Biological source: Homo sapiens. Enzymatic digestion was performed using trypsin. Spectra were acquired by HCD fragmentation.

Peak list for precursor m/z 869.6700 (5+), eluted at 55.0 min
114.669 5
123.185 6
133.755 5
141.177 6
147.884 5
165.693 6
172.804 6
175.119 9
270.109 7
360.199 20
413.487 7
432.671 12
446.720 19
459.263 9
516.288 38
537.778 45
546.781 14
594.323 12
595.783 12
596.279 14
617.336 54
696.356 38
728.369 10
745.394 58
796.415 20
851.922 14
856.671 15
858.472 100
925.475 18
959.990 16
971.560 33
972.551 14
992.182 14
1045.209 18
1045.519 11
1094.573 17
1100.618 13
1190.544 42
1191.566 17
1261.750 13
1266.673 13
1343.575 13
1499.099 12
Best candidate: IRHNEQNLSLADVTQQAGLVKSELEAQTGLQILQTGVGQR with an M+1 precursor (probable)
Mods: none; Formula: C184H312N58O63; Theoretical neutral mass: 4342.2993 Da; Matched intensity: 67%; Bonds covered: 16 of 39; Residues the ladder does not order: I1-N7, L8-S9, L10-D12, V13-T14, Q15-A17, G18-V20, K21-E23, L24-E25, A26-Q31, G38-Q39
Interpreted peaks:
175.119: y1
360.199: y3
459.263: y4
516.288: y5
617.336: y6
745.394: y7
858.472: y8
971.560: y9
446.720: b7++
546.781: b9++
696.356: b12++
796.415: b14++
959.990: b17++
1094.573: b20++
1266.673: b23++
925.475: b25+++
728.369: y7-NH3
537.778: b9-H2O++
594.323: b10-H2O++
851.922: b15-NH3++